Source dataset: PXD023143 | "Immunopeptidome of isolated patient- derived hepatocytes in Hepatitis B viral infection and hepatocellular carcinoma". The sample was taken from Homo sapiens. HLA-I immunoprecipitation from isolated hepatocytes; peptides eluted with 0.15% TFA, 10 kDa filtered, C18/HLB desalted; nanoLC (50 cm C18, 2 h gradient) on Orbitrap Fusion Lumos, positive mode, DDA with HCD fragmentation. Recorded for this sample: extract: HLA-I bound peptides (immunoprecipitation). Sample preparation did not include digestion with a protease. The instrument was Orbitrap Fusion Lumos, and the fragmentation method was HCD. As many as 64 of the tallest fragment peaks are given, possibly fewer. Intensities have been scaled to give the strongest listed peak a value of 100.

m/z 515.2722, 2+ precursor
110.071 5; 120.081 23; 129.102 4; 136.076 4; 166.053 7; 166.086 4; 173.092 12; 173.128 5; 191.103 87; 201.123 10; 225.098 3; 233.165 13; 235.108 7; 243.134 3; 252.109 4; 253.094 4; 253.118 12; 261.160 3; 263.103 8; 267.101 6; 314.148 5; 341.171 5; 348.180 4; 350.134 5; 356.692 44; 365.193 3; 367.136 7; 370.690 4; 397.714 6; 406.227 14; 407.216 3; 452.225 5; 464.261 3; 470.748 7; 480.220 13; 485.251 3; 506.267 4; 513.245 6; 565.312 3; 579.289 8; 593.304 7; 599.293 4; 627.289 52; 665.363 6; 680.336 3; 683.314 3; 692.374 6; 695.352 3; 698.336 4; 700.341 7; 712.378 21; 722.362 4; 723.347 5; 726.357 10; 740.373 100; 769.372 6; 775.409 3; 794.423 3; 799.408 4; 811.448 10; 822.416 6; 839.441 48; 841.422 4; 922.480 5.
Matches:
1) FLDHNIVTA 0.99
Modified residues: none; Formula: C47H72N12O14; Theoretical neutral mass: 1028.5291 Da; Mass error: +0.7 ppm; Matched intensity: 69%; Backbone bonds with an ion: 6 of 8; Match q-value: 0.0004; Species: Homo sapiens; Precursor neutral mass: 1028.530 Da
Labelled peaks:
H immonium	110.071
F immonium	120.081
y2-H2O	173.092
int VT-CO	173.128
y2	191.103
int VT	201.123
int DH-CO	225.098
a2	233.165
int HN	252.109
int DH	253.094
b2	261.160
b5++	314.148
int HNI	365.193
int DHN	367.136
b6++	370.690
int HNIV	464.261
b8++	470.748
int LDHN	480.220
a4	485.251
parent-H2O++	506.267
b4	513.245
a5	599.293
b5	627.289
a6	712.378
b6-H2O	722.362
b6-NH3	723.347
b6	740.373
a7	811.448
b7-NH3	822.416
b7	839.441
b8-H2O	922.480